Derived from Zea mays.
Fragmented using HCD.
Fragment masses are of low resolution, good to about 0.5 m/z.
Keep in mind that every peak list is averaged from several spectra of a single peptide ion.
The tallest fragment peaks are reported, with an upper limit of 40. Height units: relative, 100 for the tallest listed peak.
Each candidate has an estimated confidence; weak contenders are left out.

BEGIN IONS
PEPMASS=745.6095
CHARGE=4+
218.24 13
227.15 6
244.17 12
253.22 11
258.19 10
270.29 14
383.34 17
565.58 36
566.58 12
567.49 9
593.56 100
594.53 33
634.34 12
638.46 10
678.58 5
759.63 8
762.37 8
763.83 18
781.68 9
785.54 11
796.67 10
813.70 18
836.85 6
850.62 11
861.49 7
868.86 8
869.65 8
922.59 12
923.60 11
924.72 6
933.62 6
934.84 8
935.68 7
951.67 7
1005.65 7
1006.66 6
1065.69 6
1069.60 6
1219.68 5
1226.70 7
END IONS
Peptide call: LRIPLPC(cam)TC(cam)DQVDGADVM(ox)HFAYSVAK
P(correct): 99%
Alternative assignments: none
Formula: C129H203N35O40S3
Calculated monoisotopic mass: 2978.4089 Da
Cleavages seen: 13 of 25
Residues whose order the peaks leave open: L1-R2, P4-L5, P6-C7, Q11-V12, D13-V17, A21-V24, A25-K26
Identified fragments: [(218.24, "y2"), (253.22, "b2-NH3"), (270.29, "b2"), (383.34, "b3"), (565.58, "a5"), (593.56, "b5"), (594.53, "b5 13C"), (638.46, "y6"), (763.83, "y14++"), (781.68, "b20+++"), (785.54, "y7"), (796.67, "y21+++"), (813.70, "y15++ or b14++"), (850.62, "b7"), (922.59, "y8"), (933.62, "b8-H2O"), (934.84, "y17++"), (951.67, "b8"), (1065.69, "y19++"), (1069.60, "y9"), (1226.70, "b10")]